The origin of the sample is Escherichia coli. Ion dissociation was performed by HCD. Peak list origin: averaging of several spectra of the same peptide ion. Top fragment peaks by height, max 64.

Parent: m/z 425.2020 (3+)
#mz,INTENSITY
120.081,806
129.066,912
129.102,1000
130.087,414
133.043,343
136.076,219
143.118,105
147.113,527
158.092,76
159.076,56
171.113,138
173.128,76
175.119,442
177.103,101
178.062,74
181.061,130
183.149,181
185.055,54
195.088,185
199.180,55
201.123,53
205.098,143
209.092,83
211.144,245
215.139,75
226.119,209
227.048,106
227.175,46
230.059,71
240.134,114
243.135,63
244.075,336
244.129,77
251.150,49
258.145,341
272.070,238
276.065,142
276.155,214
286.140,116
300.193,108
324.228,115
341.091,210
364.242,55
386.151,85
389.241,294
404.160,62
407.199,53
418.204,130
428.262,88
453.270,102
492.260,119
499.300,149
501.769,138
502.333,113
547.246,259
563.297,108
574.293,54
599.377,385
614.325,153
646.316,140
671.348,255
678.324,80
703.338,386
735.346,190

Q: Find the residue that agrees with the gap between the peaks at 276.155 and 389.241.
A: Gap of 113.086 observed, consistent with residue mass 113.084 for leucine or isoleucine (L/I).

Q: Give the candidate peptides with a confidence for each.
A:
- E(pyro)C(cam)C(cam)DKPLLEK (99%)

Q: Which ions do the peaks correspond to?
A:
129.10 → y1-H2O
130.09 → y1-NH3
133.04 → Imm-C(cam)
147.11 → y1
244.08 → a2
258.15 → y2-H2O
272.07 → b2
276.16 → y2
300.19 → y5++
324.23 → PLL internal
364.24 → y6++
389.24 → y3
404.16 → C(cam)DK internal
453.27 → PLLE internal
501.77 → y8++
599.38 → y5

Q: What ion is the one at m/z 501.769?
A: m/z 501.769: y8++, the last 8 residues (CDKPLLEK), charge 2+.

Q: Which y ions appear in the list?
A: y1, y2, y3, y5, y6 and y8.